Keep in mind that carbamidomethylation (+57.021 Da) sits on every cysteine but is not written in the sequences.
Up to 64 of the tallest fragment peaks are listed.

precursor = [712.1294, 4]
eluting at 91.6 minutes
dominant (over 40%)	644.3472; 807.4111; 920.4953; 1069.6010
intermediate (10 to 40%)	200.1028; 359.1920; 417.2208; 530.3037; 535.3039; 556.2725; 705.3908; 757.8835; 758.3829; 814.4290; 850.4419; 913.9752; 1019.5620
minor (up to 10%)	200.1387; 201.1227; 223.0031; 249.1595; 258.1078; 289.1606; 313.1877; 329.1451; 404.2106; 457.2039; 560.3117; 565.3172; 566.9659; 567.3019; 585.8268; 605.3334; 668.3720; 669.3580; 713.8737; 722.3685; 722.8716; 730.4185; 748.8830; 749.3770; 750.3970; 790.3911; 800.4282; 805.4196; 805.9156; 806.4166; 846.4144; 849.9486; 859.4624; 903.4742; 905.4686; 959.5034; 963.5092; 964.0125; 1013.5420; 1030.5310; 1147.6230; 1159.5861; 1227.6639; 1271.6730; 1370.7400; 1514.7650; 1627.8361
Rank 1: AQEQVLSTRPFADALAQVLYNLQNR (confidence 99%)
PTMs: none
Calculated mass: 2844.4882 Da
Mass error: +0.1 ppm
Share of listed intensity explained: 74%
Source protein: ATP synthase gamma chain (atpG, P17253)
Position in protein: 35-59
Precursor neutral mass: 2844.488 Da
Residues whose order the peaks leave open: A1-Q2, S7-R9, P10-D13, N24-R25
Explained peaks: [(200.1028, "b2"), (201.1227, "int LS"), (258.1078, "int QE"), (289.1606, "y2"), (313.1877, "int LAQ"), (329.1451, "b3"), (404.2106, "y6(2+)"), (417.2208, "y3"), (457.2039, "b4"), (530.3037, "y4"), (556.2725, "b5"), (644.3472, "y5"), (669.3580, "b6"), (722.3685, "b13(2+)"), (722.8716, "b13(2+) iso1"), (748.8830, "b14-18(2+)"), (749.3770, "b14-17(2+)"), (750.3970, "y13-18(2+)"), (757.8835, "b14(2+)"), (758.3829, "b14(2+) iso1"), (790.3911, "y6-17"), (805.4196, "b15-18(2+)"), (805.9156, "b15-17(2+)"), (807.4111, "y6"), (814.4290, "b15(2+)"), (849.9486, "b16(2+)"), (859.4624, "y15-18(2+)"), (903.4742, "y7-17"), (905.4686, "b17-17(2+)"), (913.9752, "b17(2+)"), (920.4953, "y7"), (963.5092, "b18(2+)"), (964.0125, "b18(2+) iso1"), (1013.5420, "b9"), (1019.5620, "y8"), (1147.6230, "y9"), (1514.7650, "b14"), (1627.8361, "b15")]

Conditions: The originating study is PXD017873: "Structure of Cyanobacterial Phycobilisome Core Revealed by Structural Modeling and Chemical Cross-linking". Species sampled: Synechocystis sp. PCC 6803 substr. GT-S. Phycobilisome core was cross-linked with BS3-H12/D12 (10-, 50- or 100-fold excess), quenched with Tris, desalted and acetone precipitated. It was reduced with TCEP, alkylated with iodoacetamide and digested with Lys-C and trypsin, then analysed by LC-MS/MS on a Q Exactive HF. Conditions of this sample: treatment: BS3 chemical cross-linking. Enzyme: trypsin. Spectra were acquired on Q Exactive HF.